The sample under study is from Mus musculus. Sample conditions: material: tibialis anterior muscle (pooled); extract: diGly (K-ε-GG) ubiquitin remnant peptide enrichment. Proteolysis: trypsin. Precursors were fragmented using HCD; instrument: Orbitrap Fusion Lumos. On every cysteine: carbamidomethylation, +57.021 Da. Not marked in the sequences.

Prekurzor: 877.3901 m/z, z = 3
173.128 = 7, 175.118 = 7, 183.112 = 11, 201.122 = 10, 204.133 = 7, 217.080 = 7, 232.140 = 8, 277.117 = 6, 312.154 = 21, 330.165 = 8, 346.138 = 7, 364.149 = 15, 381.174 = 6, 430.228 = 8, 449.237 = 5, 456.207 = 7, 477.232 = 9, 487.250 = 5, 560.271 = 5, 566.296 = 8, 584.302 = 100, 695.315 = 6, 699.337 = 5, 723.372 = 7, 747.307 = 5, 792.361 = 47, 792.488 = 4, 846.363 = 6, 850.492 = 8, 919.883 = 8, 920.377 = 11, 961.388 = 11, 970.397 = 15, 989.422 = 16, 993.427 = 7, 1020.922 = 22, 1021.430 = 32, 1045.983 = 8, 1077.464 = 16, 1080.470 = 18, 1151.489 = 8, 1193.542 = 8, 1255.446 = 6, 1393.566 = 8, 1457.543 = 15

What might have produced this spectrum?
LSEFLTTSCCTHLSFM(ox)DPGPEGK
Match probability: 99%

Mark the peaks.
204.133 → y2
430.228 → y4
487.250 → y5
584.302 → y6
846.363 → y8
993.427 → y9
1080.470 → y10
1193.542 → y11
919.883 → y16(2+)
970.397 → y17(2+)
1020.922 → y18(2+)
1077.464 → y19(2+)
201.122 → b2
330.165 → b3
477.232 → b4
566.296 → y6-18
961.388 → y17-18(2+)
183.112 → b2-18
312.154 → b3-18
173.128 → a2
449.237 → a4
217.080 → int. SE
277.117 → int. EF
346.138 → int. SEF-18
364.149 → int. SEF
381.174 → int. PGPE
920.377 → y16(2+) iso1
1021.430 → y18(2+) iso1

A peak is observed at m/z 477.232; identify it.
Identity of m/z 477.232: b4 - the first 4 residues (LSEF), charge 1+.

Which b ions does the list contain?
b2, b3 and b4.

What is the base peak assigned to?
m/z 584.302 represents y6, namely the last 6 residues (PGPEGK), charge 1+.